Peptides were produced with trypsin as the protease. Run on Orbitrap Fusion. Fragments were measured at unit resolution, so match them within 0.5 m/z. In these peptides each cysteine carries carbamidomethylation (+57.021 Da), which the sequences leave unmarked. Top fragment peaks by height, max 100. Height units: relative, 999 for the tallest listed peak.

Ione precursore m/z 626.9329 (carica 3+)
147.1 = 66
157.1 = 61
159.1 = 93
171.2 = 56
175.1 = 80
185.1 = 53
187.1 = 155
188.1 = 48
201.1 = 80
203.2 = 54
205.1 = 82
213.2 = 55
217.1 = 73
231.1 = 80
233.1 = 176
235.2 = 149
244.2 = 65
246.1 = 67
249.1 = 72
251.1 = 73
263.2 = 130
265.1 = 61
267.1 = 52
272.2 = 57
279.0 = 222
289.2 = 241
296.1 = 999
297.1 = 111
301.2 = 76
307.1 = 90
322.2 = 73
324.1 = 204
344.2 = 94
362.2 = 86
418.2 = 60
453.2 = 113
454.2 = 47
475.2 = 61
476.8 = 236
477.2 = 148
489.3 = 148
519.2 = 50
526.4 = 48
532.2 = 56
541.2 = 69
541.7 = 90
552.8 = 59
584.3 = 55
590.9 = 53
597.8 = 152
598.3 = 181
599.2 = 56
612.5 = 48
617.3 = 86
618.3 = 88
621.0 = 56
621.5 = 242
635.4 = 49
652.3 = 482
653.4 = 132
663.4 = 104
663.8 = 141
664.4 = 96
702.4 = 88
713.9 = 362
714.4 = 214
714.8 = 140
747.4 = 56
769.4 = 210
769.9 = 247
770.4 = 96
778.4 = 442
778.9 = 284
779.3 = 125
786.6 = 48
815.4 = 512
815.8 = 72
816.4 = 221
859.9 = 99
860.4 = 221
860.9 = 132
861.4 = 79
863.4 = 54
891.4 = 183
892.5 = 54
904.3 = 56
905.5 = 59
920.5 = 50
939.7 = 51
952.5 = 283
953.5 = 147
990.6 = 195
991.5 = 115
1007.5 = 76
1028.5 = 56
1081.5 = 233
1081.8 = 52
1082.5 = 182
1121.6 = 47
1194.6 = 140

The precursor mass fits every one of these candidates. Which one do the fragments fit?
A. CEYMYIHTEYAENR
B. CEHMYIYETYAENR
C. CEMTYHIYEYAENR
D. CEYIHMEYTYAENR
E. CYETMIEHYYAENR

E, CYETMIEHYYAENR. Matched ions (b and y): 11 for A, 6 for B, 8 for C, 8 for D and 19 for E.

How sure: 99%
Peaks accounted for:
ion	m/z
a2+	296.1
y6+	815.4
y5+	652.3
y12++	778.4
y11++	713.9
y7+	952.5
y2+	289.2
y7++	476.8
y8+	1081.5
y13++	860.4
b2+	324.1
y9++	597.8
y4+	489.3
y7+ isotope	953.5
y9+	1194.6
y5+ isotope	653.4
b3+	453.2
y10++	663.4
y8++	541.7
y1+	175.1
y1-H2O+	157.1
y3+	418.2
y2-NH3+	272.2
y5-NH3+	635.4
b3+ isotope	454.2